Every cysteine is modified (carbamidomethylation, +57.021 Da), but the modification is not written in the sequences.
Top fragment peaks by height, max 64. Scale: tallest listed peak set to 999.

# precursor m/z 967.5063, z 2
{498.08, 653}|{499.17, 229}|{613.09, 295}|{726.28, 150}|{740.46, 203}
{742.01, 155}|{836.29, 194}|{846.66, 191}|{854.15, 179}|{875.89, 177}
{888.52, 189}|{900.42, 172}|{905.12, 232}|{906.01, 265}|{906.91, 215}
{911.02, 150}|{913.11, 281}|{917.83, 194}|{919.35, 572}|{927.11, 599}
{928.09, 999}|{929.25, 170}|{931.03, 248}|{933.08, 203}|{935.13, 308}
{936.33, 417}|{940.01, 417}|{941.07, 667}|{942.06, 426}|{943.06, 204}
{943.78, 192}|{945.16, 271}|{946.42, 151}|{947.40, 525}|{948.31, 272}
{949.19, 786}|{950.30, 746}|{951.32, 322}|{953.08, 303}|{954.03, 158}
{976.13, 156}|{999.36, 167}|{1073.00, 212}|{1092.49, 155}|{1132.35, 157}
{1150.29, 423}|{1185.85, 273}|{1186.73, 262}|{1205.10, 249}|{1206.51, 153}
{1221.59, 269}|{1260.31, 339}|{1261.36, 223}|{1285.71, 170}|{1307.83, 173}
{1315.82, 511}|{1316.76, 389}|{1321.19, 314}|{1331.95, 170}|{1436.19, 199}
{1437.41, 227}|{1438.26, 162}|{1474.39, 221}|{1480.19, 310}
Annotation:
* 498.08 = y4
* 613.09 = y5 +D
* 726.28 = y6 +L
* 854.15 = y7 +Q
* 1260.31 = y10 +EYN
* 1321.19 = b11
* 836.29 = y7-H2O
* 499.17 = y4 isotope
* 1261.36 = y10 isotope
Putative peptide: TM(+15.99)VINVEYNQLDPLLR
Assignment confidence: strong, 90%
Monoisotopic mass: 1932.9979 Da
Error: +0.1 ppm
Bond coverage: 5 of 15

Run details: enzyme=trypsin. Which fragmentation method? CID. Fragment masses are of low resolution, good to about 0.5 m/z.